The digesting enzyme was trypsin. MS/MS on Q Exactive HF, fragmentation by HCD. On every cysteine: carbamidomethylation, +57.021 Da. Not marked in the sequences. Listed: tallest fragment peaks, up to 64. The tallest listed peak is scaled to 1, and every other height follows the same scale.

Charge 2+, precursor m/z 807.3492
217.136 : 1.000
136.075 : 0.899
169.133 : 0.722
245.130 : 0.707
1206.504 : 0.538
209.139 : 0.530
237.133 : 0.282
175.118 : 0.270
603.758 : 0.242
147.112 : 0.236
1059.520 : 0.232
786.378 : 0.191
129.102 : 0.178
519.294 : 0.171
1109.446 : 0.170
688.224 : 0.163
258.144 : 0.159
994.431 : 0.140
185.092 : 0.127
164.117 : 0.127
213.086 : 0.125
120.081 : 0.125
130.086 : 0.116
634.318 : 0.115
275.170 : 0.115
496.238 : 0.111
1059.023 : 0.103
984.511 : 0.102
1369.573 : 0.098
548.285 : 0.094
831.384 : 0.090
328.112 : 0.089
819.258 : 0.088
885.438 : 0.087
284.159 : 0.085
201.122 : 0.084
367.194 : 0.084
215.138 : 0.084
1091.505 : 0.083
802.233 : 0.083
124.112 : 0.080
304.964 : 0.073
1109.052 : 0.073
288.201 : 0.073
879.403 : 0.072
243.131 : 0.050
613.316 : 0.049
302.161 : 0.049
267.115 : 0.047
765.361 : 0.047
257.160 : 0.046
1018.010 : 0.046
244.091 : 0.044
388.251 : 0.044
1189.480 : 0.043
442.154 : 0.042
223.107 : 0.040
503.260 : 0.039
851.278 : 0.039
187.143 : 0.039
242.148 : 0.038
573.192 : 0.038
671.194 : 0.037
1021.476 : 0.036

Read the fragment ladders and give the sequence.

The 2+ precursor at m/z 807.3492 corresponds to a neutral mass of 1612.684 Da.

y ladder, read from the C-terminal end, beginning with water plus a proton (19.018):
y1 147.112: +128.094 = K
y2 275.170: +128.058 = Q
y3 388.251: +113.081 = L/I
y4 519.294: +131.043 = M
y5 634.318: +115.024 = D
y6 765.361: +131.043 = M
y7 879.403: +114.042 = N
y8 994.431: +115.028 = D
y9 1109.446: +115.015 = D
y10 1206.504: +97.058 = P
y11 1369.573: +163.069 = Y
From the final y ion to the full peptide (MH+): 244.12 = a gap (could be F + P, or L/I + M, in either order)

Together the steps give [244.12 Da]YPDDNMDMLQK, with each open stretch written as its mass. Leu and Ile weigh the same, so both are written L.

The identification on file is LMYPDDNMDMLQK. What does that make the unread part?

Gap 244.12 -> LM (244.125)
The peptide's calculated mass is 1612.694 Da.

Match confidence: 99%
Explained peaks: {"129.102": "y1-H2O", "130.086": "y1-NH3", "136.075": "imm. Y", "147.112": "y1", "185.092": "internal PD-CO", "213.086": "internal PD", "217.136": "a2", "242.148": "internal LQ", "245.130": "b2", "257.160": "y2-H2O", "258.144": "y2-NH3", "275.170": "y2", "328.112": "internal PDD", "388.251": "y3", "442.154": "internal PDDN", "519.294": "y4", "573.192": "internal PDDNM", "603.758": "y10^2", "634.318": "y5", "688.224": "internal PDDNMD", "765.361": "y6", "879.403": "y7", "994.431": "y8", "1109.446": "y9", "1189.480": "y10-NH3", "1206.504": "y10", "1369.573": "y11"}